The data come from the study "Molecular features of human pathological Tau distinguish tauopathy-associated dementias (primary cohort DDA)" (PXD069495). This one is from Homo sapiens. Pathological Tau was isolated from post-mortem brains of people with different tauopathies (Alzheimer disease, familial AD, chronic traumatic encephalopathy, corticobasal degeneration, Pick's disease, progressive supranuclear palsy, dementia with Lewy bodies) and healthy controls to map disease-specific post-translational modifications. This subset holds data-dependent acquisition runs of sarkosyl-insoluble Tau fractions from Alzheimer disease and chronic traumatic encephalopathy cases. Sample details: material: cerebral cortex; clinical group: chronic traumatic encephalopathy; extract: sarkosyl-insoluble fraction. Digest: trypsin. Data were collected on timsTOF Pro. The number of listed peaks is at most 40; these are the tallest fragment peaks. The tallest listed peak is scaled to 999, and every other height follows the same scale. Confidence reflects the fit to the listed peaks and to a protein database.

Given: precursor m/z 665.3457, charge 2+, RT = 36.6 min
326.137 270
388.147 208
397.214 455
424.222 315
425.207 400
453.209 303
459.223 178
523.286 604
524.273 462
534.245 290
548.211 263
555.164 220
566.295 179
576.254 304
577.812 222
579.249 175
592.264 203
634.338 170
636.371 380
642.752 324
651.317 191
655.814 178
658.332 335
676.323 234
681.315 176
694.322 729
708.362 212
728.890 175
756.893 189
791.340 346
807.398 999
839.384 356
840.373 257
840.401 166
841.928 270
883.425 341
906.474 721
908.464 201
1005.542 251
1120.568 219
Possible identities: unassigned